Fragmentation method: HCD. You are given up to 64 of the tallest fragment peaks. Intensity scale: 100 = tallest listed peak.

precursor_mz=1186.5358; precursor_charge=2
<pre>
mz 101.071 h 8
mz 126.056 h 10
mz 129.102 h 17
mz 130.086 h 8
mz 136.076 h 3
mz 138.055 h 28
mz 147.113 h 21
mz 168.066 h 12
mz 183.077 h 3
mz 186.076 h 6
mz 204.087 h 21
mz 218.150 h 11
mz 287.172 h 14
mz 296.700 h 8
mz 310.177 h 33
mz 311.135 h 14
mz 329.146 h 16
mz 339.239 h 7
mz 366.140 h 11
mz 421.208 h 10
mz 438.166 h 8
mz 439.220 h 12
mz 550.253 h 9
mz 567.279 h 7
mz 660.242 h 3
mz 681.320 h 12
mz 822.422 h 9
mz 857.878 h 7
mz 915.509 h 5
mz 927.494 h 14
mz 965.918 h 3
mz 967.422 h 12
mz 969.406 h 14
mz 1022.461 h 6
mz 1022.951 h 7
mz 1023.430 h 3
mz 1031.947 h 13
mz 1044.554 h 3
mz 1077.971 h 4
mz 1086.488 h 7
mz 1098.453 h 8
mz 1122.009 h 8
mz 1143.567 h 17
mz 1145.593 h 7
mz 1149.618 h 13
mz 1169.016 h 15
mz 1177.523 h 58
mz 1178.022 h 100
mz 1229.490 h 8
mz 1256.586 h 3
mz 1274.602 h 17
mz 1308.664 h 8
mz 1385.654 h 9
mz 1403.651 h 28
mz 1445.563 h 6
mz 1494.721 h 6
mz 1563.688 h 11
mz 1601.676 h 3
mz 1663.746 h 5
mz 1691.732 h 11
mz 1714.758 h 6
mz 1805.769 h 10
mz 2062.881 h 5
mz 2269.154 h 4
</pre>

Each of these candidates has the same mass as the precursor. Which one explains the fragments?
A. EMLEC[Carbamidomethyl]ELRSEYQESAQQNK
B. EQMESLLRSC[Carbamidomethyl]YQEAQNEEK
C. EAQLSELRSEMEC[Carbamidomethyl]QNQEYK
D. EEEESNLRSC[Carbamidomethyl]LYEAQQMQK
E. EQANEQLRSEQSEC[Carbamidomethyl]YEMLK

It's C: EAQLSELRSEMEC[Carbamidomethyl]QNQEYK.

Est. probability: 99%
Fragment assignments: 1178.022 precursor-NH3(2+), 1177.523 precursor-H2O(2+), 310.177 y2, 1403.651 b12, 147.113 y1, 1143.567 b10, 1274.602 b11, 129.102 y1-H2O, 329.146 b3, 927.494 b8, 969.406 y7, 311.135 b3-H2O, 1031.947 b17(2+), 681.320 y5, 439.220 y3, 967.422 b16(2+), 1563.688 b13, 1691.732 b14, 421.208 y3-H2O, 1805.769 b15, 550.253 y4-NH3, 1229.490 y9, 1098.453 y8, 101.071 immonium Q, 130.086 y1-NH3, 1122.009 y18(2+), 1086.488 y17(2+), 1022.951 b17-H2O(2+), 567.279 y4, 857.878 y13(2+), 1445.563 y11, 1022.461 y16(2+), 1714.758 y13, 1663.746 a14, 2062.881 b17, 1077.971 y17-NH3(2+), 136.076 immonium Y, 1256.586 b11-H2O, 183.077 b2-H2O, 965.918 y15(2+), 1023.430 b17-NH3(2+), 1601.676 y12